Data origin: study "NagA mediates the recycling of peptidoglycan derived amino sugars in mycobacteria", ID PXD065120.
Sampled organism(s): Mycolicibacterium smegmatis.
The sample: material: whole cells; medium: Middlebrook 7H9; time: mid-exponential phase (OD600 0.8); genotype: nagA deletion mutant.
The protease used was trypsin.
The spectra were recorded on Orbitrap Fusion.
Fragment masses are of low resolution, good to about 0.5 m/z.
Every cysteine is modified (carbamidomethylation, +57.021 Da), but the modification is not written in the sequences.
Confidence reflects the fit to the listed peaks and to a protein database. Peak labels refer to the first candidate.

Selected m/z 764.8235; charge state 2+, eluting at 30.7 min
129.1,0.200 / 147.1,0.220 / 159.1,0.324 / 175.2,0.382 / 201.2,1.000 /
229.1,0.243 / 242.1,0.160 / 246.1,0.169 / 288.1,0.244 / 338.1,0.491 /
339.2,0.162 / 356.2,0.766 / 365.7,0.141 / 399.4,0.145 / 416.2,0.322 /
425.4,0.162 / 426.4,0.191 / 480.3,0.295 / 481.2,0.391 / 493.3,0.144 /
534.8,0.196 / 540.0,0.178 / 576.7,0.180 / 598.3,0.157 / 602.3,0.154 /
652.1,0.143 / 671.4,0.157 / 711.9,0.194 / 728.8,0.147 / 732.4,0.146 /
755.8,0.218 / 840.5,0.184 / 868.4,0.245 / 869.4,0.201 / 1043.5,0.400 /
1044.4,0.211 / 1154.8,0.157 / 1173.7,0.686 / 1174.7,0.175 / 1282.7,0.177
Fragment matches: 175.2 is y1 | 338.1 is y2 | 540.0 is y4 | 1043.5 is y9 | 229.1 is b2 | 201.2 is a2 | 755.8 is precursor-H2O++ | 1044.4 is y9 isotope
Peptide candidates:
1. DLEQGEESTSDYR	0.99
PTMs: none; Theoretical neutral mass: 1527.6325 Da; Bonds covered: 5 of 12; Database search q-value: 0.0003; From protein: DNA 3'-5' helicase (MSMEG_1255, A0QRV8); Organism: Mycolicibacterium smegmatis; Observed mass: 1527.632 Da